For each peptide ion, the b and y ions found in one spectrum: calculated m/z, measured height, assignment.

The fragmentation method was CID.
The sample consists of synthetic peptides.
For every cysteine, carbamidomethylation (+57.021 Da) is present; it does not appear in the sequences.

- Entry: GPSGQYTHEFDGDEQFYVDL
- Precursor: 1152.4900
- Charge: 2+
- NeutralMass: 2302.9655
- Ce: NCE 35
m/z, интенсивность [%], отнесение
346.197, 1, y3
427.194, 3, b5
509.261, 5, y4
610.254, 1, b11++
656.329, 7, y5
691.305, 2, b7
696.279, 3, b13++
784.388, 2, y6
807.341, 4, y13++
824.829, 9, b15++
828.363, 8, b8
898.363, 22, b16++
913.430, 5, y7
939.397, 10, y15++
957.406, 19, b9
979.895, 48, b17++
1003.426, 20, y16++
1028.457, 4, y8
1029.429, 82, b18++
1085.479, 18, y9
1086.943, 100, b19++
1104.474, 33, b10
1123.979, 13, y19++
1200.505, 5, y10
1219.501, 35, b11
1276.523, 4, b12
1347.574, 7, y11
1391.550, 26, b13
1520.592, 16, b14
1613.675, 6, y13
1648.651, 23, b15
1714.723, 2, y14
1795.719, 28, b16
1877.786, 2, y15
1958.783, 2, b17

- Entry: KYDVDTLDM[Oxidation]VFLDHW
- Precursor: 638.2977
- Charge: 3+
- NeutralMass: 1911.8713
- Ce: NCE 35
m/z, интенсивность [%], отнесение
205.097, 15, y1
229.095, 1, y3++
285.637, 1, y4++
292.166, 8, b2
311.148, 1, b5++
342.156, 8, y2
359.171, 14, y5++
407.193, 5, b3
408.706, 8, y6++
418.213, 2, b7++
457.183, 31, y3
475.727, 5, b8++
482.223, 14, y7++
506.261, 12, b4
539.737, 27, y8++
549.245, 42, b9++
570.267, 54, y4
596.279, 5, y9++
598.779, 67, b10++
621.288, 21, b5
646.803, 3, y10++
672.313, 32, b11++
704.316, 10, y11++
717.336, 100, y5
722.336, 10, b6
728.855, 27, b12++
753.850, 1, y12++
786.369, 15, b13++
811.364, 2, y13++
816.404, 24, y6
835.420, 17, b7
854.898, 92, b14++
892.895, 5, y14++
950.447, 11, b8
963.439, 5, y7
1078.466, 7, y8
1097.482, 16, b9
1191.550, 1, y9
1196.550, 9, b10
1292.598, 1, y10
1343.619, 1, b11
1407.625, 1, y11
1456.703, 1, b12
1506.693, 1, y12
1571.730, 1, b13

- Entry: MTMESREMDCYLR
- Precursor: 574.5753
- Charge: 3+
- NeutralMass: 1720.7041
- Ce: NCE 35
m/z, интенсивность [%], отнесение
175.119, 1, y1
226.137, 1, y3++
233.095, 9, b2
288.203, 1, y2
306.152, 1, y4++
363.666, 1, y5++
364.136, 1, b3
368.659, 1, b6++
429.186, 2, y6++
433.181, 2, b7++
451.266, 2, y3
493.179, 3, b4
498.701, 2, b8++
556.214, 11, b9++
571.758, 1, y8++
580.211, 1, b5
611.297, 6, y4
615.274, 15, y9++
636.230, 1, b10++
679.795, 22, y10++
726.324, 4, y5
736.312, 2, b6
745.315, 100, y11++
774.304, 1, b12++
795.839, 58, y12++
857.364, 1, y6
865.354, 1, b7
986.407, 1, y7
996.395, 1, b8
1111.422, 1, b9
1229.540, 1, y9

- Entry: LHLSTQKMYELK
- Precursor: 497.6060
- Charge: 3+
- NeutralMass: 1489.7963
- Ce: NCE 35
m/z, интенсивность [%], отнесение
147.113, 1, y1
195.123, 1, y3++
226.137, 1, b4++
251.150, 25, b2
260.197, 25, y2
276.655, 1, y4++
276.661, 1, b5++
340.690, 1, b6++
342.175, 2, y5++
364.234, 9, b3
389.239, 3, y3
404.737, 1, b7++
406.223, 3, y6++
451.266, 2, b4
470.252, 4, y7++
470.258, 4, b8++
520.776, 4, y8++
552.303, 15, y4
552.314, 15, b5
564.292, 10, y9++
616.311, 45, b10++
620.834, 100, y10++
672.853, 4, b11++
680.373, 9, b6
683.343, 12, y5
689.363, 13, y11++
808.468, 2, b7
811.438, 4, y6
939.497, 1, y7
939.508, 1, b8
1040.544, 1, y8
1102.571, 1, b9
1127.577, 1, y9
1231.614, 1, b10

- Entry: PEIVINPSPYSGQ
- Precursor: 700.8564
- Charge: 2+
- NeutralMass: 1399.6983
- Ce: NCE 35
m/z, интенсивность [%], отнесение
204.098, 1, y2
227.103, 3, b2
291.130, 1, y3
340.187, 9, b3
439.255, 14, b4
454.193, 1, y4
551.246, 19, y5
552.339, 79, b5
638.278, 4, y6
666.382, 49, b6
735.331, 60, y7
763.435, 2, b7
849.374, 100, y8
850.467, 50, b8
947.520, 1, b9
962.458, 9, y9
1061.526, 7, y10
1110.583, 3, b10
1174.610, 1, y11
1197.615, 2, b11
1254.636, 2, b12

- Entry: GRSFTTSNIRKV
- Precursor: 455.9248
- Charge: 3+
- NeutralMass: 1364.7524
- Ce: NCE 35
m/z, интенсивность [%], отнесение
151.085, 1, b3++
214.130, 17, b2
246.181, 13, y2
258.187, 37, y4++
275.143, 6, b5++
301.162, 8, b3
315.208, 39, y5++
325.666, 15, b6++
358.724, 73, y6++
369.182, 15, b7++
402.282, 100, y3
409.248, 85, y7++
426.204, 19, b8++
448.230, 20, b4
482.746, 4, b9++
515.366, 59, y4
533.306, 15, y9++
549.278, 63, b5
560.797, 34, b10++
576.822, 21, y10++
624.844, 93, b11++
629.409, 94, y5
650.326, 63, b6
716.441, 79, y6
737.358, 20, b7
817.489, 16, y7
851.401, 13, b8
918.537, 1, y8
964.485, 1, b9

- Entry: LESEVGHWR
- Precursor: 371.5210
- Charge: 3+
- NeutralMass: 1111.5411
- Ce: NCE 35
m/z, интенсивность [%], отнесение
175.119, 1, y1
181.103, 1, y2++
243.134, 15, b2
249.632, 1, y3++
278.143, 1, y4++
327.677, 6, y5++
330.166, 1, b3
361.198, 1, y2
392.198, 1, y6++
435.714, 100, y7++
459.209, 1, b4
498.257, 1, y3
500.236, 19, y8++
555.279, 2, y4
558.277, 1, b5
615.298, 1, b6
654.347, 1, y5
783.390, 1, y6
870.422, 1, y7

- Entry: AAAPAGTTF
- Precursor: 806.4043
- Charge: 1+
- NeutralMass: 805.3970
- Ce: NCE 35
m/z, интенсивность [%], отнесение
311.171, 1, b4
368.182, 1, y3
382.208, 2, b5
425.203, 1, y4
439.230, 4, b6
496.240, 1, y5
540.278, 13, b7
593.293, 100, y6
641.325, 17, b8
664.330, 23, y7
735.367, 1, y8

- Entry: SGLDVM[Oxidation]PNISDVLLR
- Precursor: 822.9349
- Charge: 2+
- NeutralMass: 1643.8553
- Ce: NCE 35
m/z, интенсивность [%], отнесение
258.145, 1, b3
288.203, 1, y2
373.172, 4, b4
401.287, 4, y3
408.253, 1, y7++
465.274, 1, y8++
472.240, 7, b5
500.355, 3, y4
513.801, 1, y9++
587.318, 6, y10++
615.382, 2, y5
619.276, 21, b6
636.853, 2, y11++
694.366, 1, y12++
702.414, 12, y6
716.328, 1, b7
750.908, 3, y13++
779.419, 1, y14++
815.499, 2, y7
830.371, 1, b8
929.541, 2, y8
943.455, 5, b9
1026.594, 100, y9
1030.487, 1, b10
1145.514, 2, b11
1173.630, 33, y10
1244.583, 2, b12
1272.698, 5, y11
1357.667, 2, b13
1387.725, 1, y12
1470.751, 2, b14
1500.809, 1, y13

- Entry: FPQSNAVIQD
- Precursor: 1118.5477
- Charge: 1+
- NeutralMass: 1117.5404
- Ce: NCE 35
m/z, интенсивность [%], отнесение
373.187, 5, b3
375.187, 4, y3
460.219, 4, b4
474.256, 4, y4
545.293, 3, y5
574.262, 13, b5
645.299, 35, b6
659.336, 2, y6
744.367, 63, b7
746.368, 8, y7
857.452, 88, b8
874.427, 11, y8
971.479, 10, y9
985.510, 100, b9